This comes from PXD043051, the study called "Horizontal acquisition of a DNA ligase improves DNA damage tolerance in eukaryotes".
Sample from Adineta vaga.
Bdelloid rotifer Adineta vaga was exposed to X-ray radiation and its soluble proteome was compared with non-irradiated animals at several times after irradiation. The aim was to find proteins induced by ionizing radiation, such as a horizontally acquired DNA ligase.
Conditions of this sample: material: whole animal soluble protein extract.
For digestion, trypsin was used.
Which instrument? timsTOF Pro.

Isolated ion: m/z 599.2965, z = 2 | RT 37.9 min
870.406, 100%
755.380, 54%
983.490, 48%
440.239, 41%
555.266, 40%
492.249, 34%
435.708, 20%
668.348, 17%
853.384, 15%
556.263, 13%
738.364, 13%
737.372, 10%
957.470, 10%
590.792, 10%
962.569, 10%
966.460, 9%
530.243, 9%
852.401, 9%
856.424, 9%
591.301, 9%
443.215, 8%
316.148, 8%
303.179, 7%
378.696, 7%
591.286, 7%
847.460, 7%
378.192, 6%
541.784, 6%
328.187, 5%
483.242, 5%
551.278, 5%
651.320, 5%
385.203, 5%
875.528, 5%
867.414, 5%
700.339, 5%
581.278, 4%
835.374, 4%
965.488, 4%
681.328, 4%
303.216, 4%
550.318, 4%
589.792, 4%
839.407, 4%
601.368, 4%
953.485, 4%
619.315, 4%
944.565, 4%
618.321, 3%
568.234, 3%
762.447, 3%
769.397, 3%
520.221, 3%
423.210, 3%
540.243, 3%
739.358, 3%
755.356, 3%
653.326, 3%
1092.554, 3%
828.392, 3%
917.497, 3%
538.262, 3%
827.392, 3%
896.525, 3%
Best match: DVLDSLDHQR
Assignment confidence: almost certain, 99%
Monoisotopic mass: 1196.5786 Da | Precursor error: -0.1 ppm | Share of listed intensity explained: 71% | Cleavages seen: 8 of 9 | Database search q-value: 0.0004 | Measured neutral mass: 1196.578 Da | Stretches of unproven order: Q9-R10
Fragment annotation: 870.406: y7+, 755.380: y6+, 983.490: y8+, 440.239: y3+, 555.266: y4+, 492.249: y8++, 435.708: y7++, 668.348: y5+, 853.384: y7-NH3+, 737.372: y6-H2O+, 590.792: precursor-NH3++, 966.460: y8-NH3+, 530.243: b5+, 852.401: y7-H2O+, 443.215: b4+, 316.148: internal-LDS, 303.179: y2+, 378.192: y6++, 541.784: y9++, 328.187: b3+, 483.242: y8-H2O++, 651.320: y5-NH3+, 965.488: y8-H2O+, 423.210: y3-NH3+